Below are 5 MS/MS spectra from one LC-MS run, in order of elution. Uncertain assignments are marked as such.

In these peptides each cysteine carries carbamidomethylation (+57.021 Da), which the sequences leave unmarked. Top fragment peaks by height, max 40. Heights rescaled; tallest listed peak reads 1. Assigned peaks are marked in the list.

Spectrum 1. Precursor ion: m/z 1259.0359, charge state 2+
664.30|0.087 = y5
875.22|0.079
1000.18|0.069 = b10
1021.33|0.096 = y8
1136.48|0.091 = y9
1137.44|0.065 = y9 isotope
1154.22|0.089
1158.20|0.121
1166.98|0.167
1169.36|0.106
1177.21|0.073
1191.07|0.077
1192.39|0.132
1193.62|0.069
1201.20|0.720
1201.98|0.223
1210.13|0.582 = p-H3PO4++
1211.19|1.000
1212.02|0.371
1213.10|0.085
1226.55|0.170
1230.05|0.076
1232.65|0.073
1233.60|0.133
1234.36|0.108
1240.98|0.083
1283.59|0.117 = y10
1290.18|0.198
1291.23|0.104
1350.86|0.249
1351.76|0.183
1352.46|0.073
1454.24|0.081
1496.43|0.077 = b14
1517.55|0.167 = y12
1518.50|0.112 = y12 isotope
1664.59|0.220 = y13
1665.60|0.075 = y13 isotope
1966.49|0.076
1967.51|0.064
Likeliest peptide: AGAEGSS(ph)NVFSM(ox)FDQTQIQEFK [40%] or AGAEGS(ph)SNVFSM(ox)FDQTQIQEFK [40%] or something else [20%]

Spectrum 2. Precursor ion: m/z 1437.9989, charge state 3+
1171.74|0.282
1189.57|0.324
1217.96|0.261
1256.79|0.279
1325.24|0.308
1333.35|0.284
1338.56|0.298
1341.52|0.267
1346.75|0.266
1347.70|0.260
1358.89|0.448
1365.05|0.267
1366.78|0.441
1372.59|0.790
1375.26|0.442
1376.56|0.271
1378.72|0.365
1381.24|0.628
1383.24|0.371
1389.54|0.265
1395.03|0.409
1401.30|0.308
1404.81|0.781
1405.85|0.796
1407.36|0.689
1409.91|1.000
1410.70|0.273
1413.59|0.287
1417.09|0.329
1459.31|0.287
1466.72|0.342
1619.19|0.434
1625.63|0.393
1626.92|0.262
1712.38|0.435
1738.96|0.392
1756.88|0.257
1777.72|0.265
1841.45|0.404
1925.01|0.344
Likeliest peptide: no reliable match

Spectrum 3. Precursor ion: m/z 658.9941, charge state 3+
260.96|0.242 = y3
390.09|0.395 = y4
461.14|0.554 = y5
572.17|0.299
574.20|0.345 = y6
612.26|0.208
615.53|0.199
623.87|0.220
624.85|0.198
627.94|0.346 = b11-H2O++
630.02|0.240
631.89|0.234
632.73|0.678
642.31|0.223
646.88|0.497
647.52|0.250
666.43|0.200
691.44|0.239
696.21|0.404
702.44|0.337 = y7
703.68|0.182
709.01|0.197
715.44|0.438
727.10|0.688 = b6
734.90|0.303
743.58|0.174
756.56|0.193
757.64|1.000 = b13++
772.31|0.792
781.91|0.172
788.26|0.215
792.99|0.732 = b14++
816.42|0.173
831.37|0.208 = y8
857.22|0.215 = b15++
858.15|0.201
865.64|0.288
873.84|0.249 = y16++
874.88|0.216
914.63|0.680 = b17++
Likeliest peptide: NLQQ(deam)EISDLTEQIAEGGK with an M+1 precursor [45%] or NLQ(deam)QEISDLTEQIAEGGK with an M+1 precursor [45%]

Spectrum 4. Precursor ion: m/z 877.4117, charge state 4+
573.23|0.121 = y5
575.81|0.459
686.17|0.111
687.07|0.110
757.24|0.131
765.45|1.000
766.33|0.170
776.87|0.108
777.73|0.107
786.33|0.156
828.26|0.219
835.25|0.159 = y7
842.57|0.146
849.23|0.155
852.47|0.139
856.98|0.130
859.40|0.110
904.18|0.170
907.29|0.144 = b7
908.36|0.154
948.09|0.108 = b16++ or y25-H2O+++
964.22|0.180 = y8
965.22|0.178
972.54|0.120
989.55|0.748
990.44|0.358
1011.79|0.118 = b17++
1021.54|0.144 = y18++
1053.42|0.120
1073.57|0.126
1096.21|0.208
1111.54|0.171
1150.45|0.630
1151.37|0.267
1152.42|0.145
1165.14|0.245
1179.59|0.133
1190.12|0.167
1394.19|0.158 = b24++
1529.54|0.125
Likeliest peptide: IEFEQFLPMMQAISNN(deam)KDQGGYEDFVEGLR [30%] or IEFEQFLPMMQAISN(deam)NKDQGGYEDFVEGLR [30%] or IEFEQFLPMMQAISNNKDQ(deam)GGYEDFVEGLR [15%] or something else [25%]

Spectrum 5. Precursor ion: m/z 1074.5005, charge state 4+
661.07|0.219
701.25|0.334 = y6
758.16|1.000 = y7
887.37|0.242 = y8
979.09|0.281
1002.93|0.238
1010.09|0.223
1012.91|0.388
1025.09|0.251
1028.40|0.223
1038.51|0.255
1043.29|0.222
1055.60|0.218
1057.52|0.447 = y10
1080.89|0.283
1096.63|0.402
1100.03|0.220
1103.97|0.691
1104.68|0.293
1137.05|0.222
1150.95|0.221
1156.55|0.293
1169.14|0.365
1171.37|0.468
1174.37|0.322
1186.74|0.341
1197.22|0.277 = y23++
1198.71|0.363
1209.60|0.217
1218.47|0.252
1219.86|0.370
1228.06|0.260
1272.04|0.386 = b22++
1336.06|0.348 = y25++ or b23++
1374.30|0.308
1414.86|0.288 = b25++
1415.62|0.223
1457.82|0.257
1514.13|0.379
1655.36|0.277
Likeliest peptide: EMQENDASMQNVVFDYLHATAFQGTPLAQAVEGPSENVR with an M+1 precursor [15%] or EMQENDASMQN(deam)VVFDYLHATAFQGTPLAQAVEGPSENVR [10%] or EMQEN(deam)DASMQNVVFDYLHATAFQGTPLAQAVEGPSENVR [10%] or EMQ(deam)ENDASMQNVVFDYLHATAFQGTPLAQAVEGPSENVR [5%] or something else [60%]

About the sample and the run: Digested with trypsin. Fragmentation type: CID. The fragment scans are low resolution (about ±0.5 m/z).